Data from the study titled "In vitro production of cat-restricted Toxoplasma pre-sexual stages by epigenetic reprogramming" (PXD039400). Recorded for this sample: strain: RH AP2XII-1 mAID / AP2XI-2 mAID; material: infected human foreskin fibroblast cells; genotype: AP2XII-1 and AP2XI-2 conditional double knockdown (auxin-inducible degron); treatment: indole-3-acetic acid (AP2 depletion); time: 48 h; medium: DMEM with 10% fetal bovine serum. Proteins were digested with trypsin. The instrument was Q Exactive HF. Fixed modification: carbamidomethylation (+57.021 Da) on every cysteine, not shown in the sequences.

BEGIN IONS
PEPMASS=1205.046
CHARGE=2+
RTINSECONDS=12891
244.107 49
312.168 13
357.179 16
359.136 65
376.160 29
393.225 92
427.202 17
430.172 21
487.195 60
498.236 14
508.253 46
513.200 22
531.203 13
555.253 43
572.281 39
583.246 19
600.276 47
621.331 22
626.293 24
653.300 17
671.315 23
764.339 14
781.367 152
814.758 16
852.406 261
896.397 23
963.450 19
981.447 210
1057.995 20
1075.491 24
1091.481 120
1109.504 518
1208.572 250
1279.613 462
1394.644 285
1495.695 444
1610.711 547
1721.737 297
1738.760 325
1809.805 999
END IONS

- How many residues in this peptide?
  Residues: 21.

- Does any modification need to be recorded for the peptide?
  None.

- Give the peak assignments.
  1809.805 y16+ | 1610.711 y14+ | 1109.504 y9+ | 1279.613 y11+ | 1495.695 y13+ | 1738.760 y15+ | 1721.737 y15-NH3+ | 1394.644 y12+ | 852.406 y7+ | 1208.572 y10+ | 981.447 y8+ | 781.367 y6+ | 393.225 y3+ | 359.136 b3+ | 487.195 b4+ | 244.107 b2+ | 600.276 b5+ | 508.253 y4+ | 572.281 a5+ | 671.315 b6+ | 896.397 b8-H2O+ | 621.331 y5+ | 430.172 WDQ internal | 583.246 b5-NH3+ | 653.300 b6-H2O+ | 357.179 DQI internal | 764.339 y6-NH3+

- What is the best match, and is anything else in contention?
  GWDQIAQDTDAVQEACLDFAR
Certainty: 0.99

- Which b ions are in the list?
  b2, b3, b4, b5 and b6.